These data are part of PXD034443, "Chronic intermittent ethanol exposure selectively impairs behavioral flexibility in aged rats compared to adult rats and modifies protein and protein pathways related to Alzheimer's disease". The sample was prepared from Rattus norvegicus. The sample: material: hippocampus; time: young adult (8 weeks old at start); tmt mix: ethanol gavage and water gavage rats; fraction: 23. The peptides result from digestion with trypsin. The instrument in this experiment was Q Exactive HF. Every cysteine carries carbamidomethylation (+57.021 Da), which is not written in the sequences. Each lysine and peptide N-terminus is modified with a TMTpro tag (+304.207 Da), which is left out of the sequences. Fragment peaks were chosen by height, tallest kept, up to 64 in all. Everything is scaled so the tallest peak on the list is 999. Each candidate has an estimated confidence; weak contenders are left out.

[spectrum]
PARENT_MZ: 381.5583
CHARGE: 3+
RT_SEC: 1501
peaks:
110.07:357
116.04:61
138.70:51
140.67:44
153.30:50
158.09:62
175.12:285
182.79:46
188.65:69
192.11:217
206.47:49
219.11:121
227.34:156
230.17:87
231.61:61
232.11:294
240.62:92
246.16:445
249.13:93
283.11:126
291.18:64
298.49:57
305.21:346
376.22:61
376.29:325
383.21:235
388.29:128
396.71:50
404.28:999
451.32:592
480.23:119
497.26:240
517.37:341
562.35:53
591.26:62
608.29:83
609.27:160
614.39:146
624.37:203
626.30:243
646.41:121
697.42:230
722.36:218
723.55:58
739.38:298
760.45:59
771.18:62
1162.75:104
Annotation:
- y1, 175.12
- y2, 246.16
- y3, 383.21
- y3(2+), 192.11
- y4, 497.26
- y4(2+), 249.13
- y5, 626.30
- y6, 739.38
- b1, 404.28
- b2, 517.37
- b3, 646.41
- b4, 760.45
- y1-NH3, 158.09
- y4-NH3, 480.23
- y4-NH3(2+), 240.62
- y5-H2O, 608.29
- y5-NH3, 609.27
- y6-NH3, 722.36
- a1, 376.29
- immonium H, 110.07
- cleaved tag, 305.21
Putative peptide: VLENHAR
Match probability: 99%
Monoisotopic mass: 1141.6528 Da; Matched intensity: 63%; Backbone bonds with an ion: 6 of 6; From protein: Protein transport protein Sec31A (Sec31a, Q9Z2Q1); Residues: 255-261; Organism: Rattus norvegicus; Precursor neutral mass: 1141.653 Da; Order not shown by the fragments: none